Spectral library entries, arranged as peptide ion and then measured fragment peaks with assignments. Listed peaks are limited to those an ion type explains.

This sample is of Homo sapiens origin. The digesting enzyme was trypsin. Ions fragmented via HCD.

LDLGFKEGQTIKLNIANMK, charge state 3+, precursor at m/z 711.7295
m/z=120.08 rel=9 label=immonium F
m/z=129.10 rel=73 label=y(1)-H2O
m/z=130.09 rel=12 label=y(1)-NH3
m/z=147.11 rel=21 label=y(1)
m/z=201.12 rel=25 label=a(2)
m/z=228.13 rel=6 label=LN internal
m/z=229.12 rel=45 label=b(2)
m/z=278.15 rel=20 label=y(2)
m/z=286.14 rel=13 label=DLG internal
m/z=375.17 rel=8 label=y(3)-NH3
m/z=392.20 rel=20 label=y(3)
m/z=399.22 rel=8 label=b(4)
m/z=433.21 rel=9 label=DLGF internal
m/z=463.23 rel=24 label=y(4)
m/z=466.27 rel=20 label=y(8)²⁺
m/z=518.30 rel=8 label=a(5)
m/z=546.29 rel=8 label=b(5)
m/z=576.32 rel=13 label=y(5)
m/z=598.00 rel=14 label=y(16)³⁺
m/z=598.33 rel=17 label=y(16)³⁺ 13C
m/z=635.69 rel=77 label=y(17)³⁺
m/z=636.03 rel=100 label=y(17)³⁺ 13C
m/z=657.36 rel=15 label=b(6)-NH3
m/z=665.88 rel=14 label=b(12)²⁺
m/z=674.03 rel=21 label=y(18)³⁺
m/z=674.37 rel=36 label=y(18)³⁺ 13C
m/z=690.36 rel=39 label=y(6)
m/z=705.73 rel=10 label=parent-H2O³⁺
m/z=706.06 rel=24 label=parent-NH3³⁺
m/z=722.41 rel=10 label=b(13)²⁺
m/z=730.40 rel=19 label=y(13)²⁺
m/z=779.43 rel=7 label=b(14)²⁺
m/z=794.45 rel=26 label=y(14)²⁺
m/z=794.95 rel=27 label=y(14)²⁺ 13C
m/z=867.98 rel=15 label=y(15)²⁺
m/z=896.49 rel=50 label=y(16)²⁺
m/z=914.52 rel=6 label=y(8)-NH3
m/z=928.51 rel=10 label=b(17)²⁺
m/z=931.54 rel=49 label=y(8)
m/z=953.04 rel=20 label=y(17)²⁺
m/z=988.51 rel=10 label=b(9)
m/z=1010.55 rel=9 label=y(18)²⁺
m/z=1011.05 rel=18 label=y(18)²⁺ 13C
m/z=1044.62 rel=6 label=y(9)
m/z=1071.55 rel=10 label=b(10)-H2O
m/z=1089.55 rel=17 label=b(10)
m/z=1145.66 rel=8 label=y(10)
m/z=1184.63 rel=7 label=b(11)-H2O
m/z=1185.63 rel=7 label=b(11)-H2O 13C
m/z=1202.64 rel=16 label=b(11)
m/z=1330.74 rel=9 label=b(12)
How sure: 0.99

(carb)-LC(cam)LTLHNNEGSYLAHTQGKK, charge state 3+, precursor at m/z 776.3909
m/z=274.12 rel=13 label=C(cam)L internal
m/z=317.13 rel=62 label=b(2)
m/z=349.70 rel=11 label=y(6)²⁺
m/z=385.22 rel=11 label=y(7)²⁺
m/z=430.21 rel=18 label=b(3)
m/z=441.76 rel=15 label=y(8)²⁺
m/z=460.28 rel=11 label=y(4)
m/z=513.25 rel=28 label=b(4)-H2O
m/z=531.26 rel=12 label=b(4)
m/z=543.33 rel=11 label=y(5)-H2O
m/z=561.34 rel=47 label=y(5)
m/z=626.34 rel=11 label=b(5)-H2O
m/z=698.39 rel=96 label=y(6)
m/z=724.36 rel=30 label=y(19)³⁺
m/z=765.38 rel=13 label=y(14)-NH3²⁺
m/z=769.43 rel=100 label=y(7)
m/z=770.72 rel=16 label=parent-NH3³⁺
m/z=773.88 rel=66 label=y(14)²⁺
m/z=781.42 rel=10 label=b(6)
m/z=833.40 rel=14 label=y(15)-H2O²⁺
m/z=842.41 rel=69 label=y(15)²⁺
m/z=842.92 rel=89 label=y(15)²⁺ 13C
m/z=882.52 rel=35 label=y(8)
m/z=895.44 rel=11 label=b(7)
m/z=898.95 rel=16 label=y(16)²⁺
m/z=940.97 rel=12 label=y(17)-NH3²⁺
m/z=949.49 rel=54 label=y(17)²⁺
m/z=997.52 rel=11 label=y(18)-NH3²⁺
m/z=1006.02 rel=32 label=y(18)²⁺
m/z=1006.52 rel=45 label=y(18)²⁺ 13C
m/z=1045.58 rel=13 label=y(9)
m/z=1086.03 rel=49 label=y(19)²⁺
m/z=1189.64 rel=28 label=y(11)
m/z=1264.57 rel=16 label=b(11)-H2O
m/z=1265.58 rel=17 label=b(11)-NH3
m/z=1282.58 rel=14 label=b(11)
How sure: 0.99